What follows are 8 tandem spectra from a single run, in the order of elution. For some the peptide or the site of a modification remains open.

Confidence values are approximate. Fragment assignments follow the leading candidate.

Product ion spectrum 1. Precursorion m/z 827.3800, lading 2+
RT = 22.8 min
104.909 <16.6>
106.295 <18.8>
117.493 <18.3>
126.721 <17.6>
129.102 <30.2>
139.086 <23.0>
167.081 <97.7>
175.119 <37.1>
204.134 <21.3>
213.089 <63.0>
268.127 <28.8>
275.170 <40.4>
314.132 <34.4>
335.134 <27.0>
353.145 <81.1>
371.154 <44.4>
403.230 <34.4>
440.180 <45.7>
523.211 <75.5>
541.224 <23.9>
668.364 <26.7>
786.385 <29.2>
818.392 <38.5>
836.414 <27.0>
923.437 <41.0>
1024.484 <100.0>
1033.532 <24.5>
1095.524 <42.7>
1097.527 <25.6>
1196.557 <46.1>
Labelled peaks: 129.102 [y1-H2O] | 204.134 [y2] | 213.089 [b2] | 275.170 [y3] | 314.132 [b3] | 353.145 [b4-H2O] | 371.154 [b4] | 403.230 [y5] | 440.180 [b5-H2O] | 541.224 [b6-H2O] | 818.392 [parent-H2O++] | 836.414 [y10] | 923.437 [y11] | 1024.484 [y12] | 1095.524 [y13] | 1196.557 [y14]
Candidate sequences:
#1 [Delta:H(2)C(2)]-EGTGSTATSSSSTAGAAGK (confidence 90%)
Matched intensity: 60% | Observed mass: 1652.745 Da | Order not shown by the fragments: E1-G2, S10-A14, G15-A16, G18-K19

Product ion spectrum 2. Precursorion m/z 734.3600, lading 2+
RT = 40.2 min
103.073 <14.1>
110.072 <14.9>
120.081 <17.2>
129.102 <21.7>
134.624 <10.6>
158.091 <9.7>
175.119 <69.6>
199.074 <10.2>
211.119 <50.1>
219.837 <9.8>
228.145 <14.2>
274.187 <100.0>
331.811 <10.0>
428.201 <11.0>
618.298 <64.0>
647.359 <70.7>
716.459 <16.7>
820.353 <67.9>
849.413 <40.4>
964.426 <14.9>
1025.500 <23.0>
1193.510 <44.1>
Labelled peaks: 120.081 [immonium F] | 158.091 [y1-NH3] | 175.119 [y1] | 211.119 [b2-NH3] | 228.145 [b2] | 274.187 [y2] | 618.298 [b5] | 647.359 [y5] | 820.353 [b7] | 849.413 [y7]
Candidate sequences:
#1 ARFQDSDMLEVR with an M+1 precursor (confidence 99%)
Matched intensity: 71% | Observed mass: 1466.705 Da (M+1 peak) | Order not shown by the fragments: A1-R2, F3-D5, S6-D7, M8-E10

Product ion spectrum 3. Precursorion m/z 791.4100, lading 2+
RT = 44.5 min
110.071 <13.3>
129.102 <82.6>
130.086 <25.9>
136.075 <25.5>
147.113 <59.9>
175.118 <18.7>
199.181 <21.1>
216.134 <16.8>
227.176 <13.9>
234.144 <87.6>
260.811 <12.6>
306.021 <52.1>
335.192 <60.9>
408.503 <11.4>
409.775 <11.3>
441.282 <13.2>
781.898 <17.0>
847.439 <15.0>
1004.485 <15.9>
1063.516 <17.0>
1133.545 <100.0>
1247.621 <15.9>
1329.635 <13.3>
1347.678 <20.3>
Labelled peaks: 129.102 [y1-H2O] | 130.086 [y1-NH3] | 147.113 [y1] | 199.181 [a2] | 216.134 [y2-H2O] | 227.176 [b2] | 234.144 [y2] | 335.192 [y3] | 1133.545 [b9] | 1347.678 [b11]
Candidate sequences:
#1 ILSERFEEELTSK with an M+1 precursor (confidence 99%)
Matched intensity: 66% | Observed mass: 1580.805 Da (M+1 peak) | Order not shown by the fragments: S3-E9

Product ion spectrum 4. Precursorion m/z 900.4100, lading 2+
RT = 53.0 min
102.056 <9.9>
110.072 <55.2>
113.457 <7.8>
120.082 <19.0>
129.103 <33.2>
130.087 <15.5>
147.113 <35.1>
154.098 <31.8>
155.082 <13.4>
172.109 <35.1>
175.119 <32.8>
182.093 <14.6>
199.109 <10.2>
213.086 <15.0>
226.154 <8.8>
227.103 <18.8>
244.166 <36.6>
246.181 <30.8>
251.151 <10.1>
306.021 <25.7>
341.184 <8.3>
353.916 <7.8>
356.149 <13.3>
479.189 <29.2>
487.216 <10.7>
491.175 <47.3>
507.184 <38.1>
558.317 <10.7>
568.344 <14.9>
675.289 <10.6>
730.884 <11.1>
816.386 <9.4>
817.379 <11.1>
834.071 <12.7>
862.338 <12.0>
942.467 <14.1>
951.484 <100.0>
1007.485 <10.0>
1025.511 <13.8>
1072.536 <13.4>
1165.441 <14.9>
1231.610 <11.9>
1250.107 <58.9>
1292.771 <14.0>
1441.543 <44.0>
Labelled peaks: 102.056 [immonium E] | 110.072 [immonium H] | 120.082 [immonium F] | 129.103 [y1-H2O] | 130.087 [y1-NH3] | 147.113 [y1] | 213.086 [b2] | 246.181 [y2] | 491.175 [b4] | 862.338 [b7] | 1025.511 [y9] | 1165.441 [b10] | 1441.543 [b12]
Candidate sequences:
#1 [Delta:H(2)C(2)]-EGYDFHSSSEFEIVK (confidence 90%)
Matched intensity: 35% | Observed mass: 1798.805 Da | Order not shown by the fragments: E1-G2, Y3-D4, F5-H6, S8-E10, F11-E12

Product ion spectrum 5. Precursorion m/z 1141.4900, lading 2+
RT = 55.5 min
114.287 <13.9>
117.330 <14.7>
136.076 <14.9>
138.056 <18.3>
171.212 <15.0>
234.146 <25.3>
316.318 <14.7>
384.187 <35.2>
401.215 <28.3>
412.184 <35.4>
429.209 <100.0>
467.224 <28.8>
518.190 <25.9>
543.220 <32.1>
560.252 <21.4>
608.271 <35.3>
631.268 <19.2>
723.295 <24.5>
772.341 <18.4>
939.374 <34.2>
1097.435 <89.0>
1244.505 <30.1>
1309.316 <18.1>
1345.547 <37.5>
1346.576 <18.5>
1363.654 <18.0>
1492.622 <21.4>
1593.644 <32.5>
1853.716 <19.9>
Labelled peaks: 234.146 [y2] | 401.215 [a5] | 412.184 [b5-NH3] | 429.209 [b5] | 543.220 [b6-NH3] | 560.252 [b6] | 608.271 [y5] | 723.295 [y6] | 772.341 [b8-NH3] | 939.374 [y8] | 1097.435 [y10] | 1244.505 [y11] | 1345.547 [y12] | 1492.622 [y13] | 1593.644 [y14]
Candidate sequences:
#1 AGSNVMQTFTFSASEDNMESK with an M+1 precursor (confidence 95%)
Matched intensity: 67% | Observed mass: 2280.965 Da (M+1 peak) | Order not shown by the fragments: A1-V5, S12-A13, S14-E15, N17-E19, S20-K21

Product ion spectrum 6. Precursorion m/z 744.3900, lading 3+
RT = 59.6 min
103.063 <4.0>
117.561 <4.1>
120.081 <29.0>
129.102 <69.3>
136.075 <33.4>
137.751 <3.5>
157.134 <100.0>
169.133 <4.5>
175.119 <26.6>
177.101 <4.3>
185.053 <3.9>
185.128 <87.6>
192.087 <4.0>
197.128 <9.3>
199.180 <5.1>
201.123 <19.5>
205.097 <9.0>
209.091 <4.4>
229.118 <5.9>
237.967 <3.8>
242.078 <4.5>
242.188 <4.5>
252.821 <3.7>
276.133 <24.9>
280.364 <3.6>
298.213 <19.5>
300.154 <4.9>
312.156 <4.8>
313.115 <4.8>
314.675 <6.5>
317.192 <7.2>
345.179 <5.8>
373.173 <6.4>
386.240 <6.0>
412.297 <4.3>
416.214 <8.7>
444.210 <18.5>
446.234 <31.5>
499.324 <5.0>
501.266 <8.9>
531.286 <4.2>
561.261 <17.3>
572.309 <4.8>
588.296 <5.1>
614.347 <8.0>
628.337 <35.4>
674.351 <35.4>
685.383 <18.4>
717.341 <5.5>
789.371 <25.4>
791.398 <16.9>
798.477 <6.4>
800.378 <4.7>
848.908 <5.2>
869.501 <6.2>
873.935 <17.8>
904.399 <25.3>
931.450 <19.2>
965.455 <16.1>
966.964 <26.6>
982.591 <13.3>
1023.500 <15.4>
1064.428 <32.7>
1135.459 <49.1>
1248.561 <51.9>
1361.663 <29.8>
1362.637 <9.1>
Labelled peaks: 157.134 [a2] | 175.119 [y1] | 185.128 [b2] | 201.123 [internal-DL-CO] | 229.118 [internal-DL] | 242.188 [internal-LK] | 298.213 [b3] | 300.154 [internal-IAD] | 317.192 [y3] | 373.173 [internal-DSGL] | 386.240 [internal-SGLK] | 446.234 [y4] | 561.261 [y5] | 628.337 [b7] | 674.351 [y6] | 789.371 [y7] | 869.501 [b9] | 873.935 [y16++] | 904.399 [y8] | 931.450 [y17++] | 966.964 [y18++] | 982.591 [b10] | 1023.500 [y19++] | 1064.428 [y9] | 1135.459 [y10] | 1248.561 [y11]
Candidate sequences:
#1 ALIADSGLKILAC[Carbamidomethyl]DDLDEAAR with an M+1 precursor (confidence 99%)
Matched intensity: 62% | Observed mass: 2230.148 Da (M+1 peak) | Order not shown by the fragments: A1-L2, S6-G7, L8-K9

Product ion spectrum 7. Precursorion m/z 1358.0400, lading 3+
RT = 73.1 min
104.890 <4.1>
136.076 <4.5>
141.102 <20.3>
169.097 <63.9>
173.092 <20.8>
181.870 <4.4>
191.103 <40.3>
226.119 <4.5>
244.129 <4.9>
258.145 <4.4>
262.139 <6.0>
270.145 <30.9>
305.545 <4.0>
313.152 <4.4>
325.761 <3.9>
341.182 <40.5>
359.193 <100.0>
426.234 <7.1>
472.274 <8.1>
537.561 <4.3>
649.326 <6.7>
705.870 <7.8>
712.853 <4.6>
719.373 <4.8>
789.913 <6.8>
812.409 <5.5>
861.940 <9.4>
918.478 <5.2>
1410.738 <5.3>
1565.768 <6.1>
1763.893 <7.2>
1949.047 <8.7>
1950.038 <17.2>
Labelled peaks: 141.102 [internal-PA-CO] | 169.097 [internal-PA] | 173.092 [y2-H2O] | 191.103 [y2] | 244.129 [y3-H2O] | 258.145 [b3] | 262.139 [y3] | 270.145 [internal-PAT] | 341.182 [y4-H2O] | 359.193 [y4] | 426.234 [b5] | 472.274 [y5] | 812.409 [b16++] | 861.940 [b17++] | 918.478 [b18++] | 1949.047 [b19] | 1950.038 [b19 13C]
Candidate sequences:
#1 SGLPAPWISLRGDDTGVLLPTPGEAQDADLKDVNVIPATA with an M+2 precursor (confidence 55%)
#2 SGLPAPWISLRGDDTGVLLPTPGEAQDADLKDVN[Deamidated]VIPATA with an M+1 precursor (confidence 30%)
#3 SGLPAPWISLRGDDTGVLLPTPGEAQ[Deamidated]DADLKDVNVIPATA with an M+1 precursor (confidence 5%)
Either deamidation, or the instrument picked a heavier isotope.
Observed mass: 4071.098 Da (M+2 peak)

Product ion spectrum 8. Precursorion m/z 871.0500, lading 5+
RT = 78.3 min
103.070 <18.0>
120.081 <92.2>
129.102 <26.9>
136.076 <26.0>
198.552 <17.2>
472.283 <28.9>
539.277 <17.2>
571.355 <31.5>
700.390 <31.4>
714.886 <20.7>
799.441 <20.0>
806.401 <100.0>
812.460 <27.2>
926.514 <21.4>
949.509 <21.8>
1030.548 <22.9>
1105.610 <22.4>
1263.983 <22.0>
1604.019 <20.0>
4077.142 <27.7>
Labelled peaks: 129.102 [y1-H2O] | 136.076 [immonium Y] | 806.401 [b14++] | 812.460 [y7] | 949.509 [y8] | 1105.610 [y10]
Candidate sequences:
#1 KEEKVTLDPELEEALASASDTELYDLAAVLGVHNLLNNPK with an M+2 precursor (confidence 60%)
#2 something unlisted (confidence 40%)
Observed mass: 4350.214 Da (M+2 peak)

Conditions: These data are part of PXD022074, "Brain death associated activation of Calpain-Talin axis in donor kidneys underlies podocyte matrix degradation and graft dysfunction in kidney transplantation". The biological material was derived from Homo sapiens. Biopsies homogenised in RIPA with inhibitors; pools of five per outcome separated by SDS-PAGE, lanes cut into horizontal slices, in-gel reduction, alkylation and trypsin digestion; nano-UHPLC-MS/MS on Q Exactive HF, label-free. Sample conditions: run type: fraction series; material: kidney cortex biopsy, pooled; fraction: gel slice 15. Proteins were subjected to digestion with trypsin. The peptides were measured on Q Exactive HF.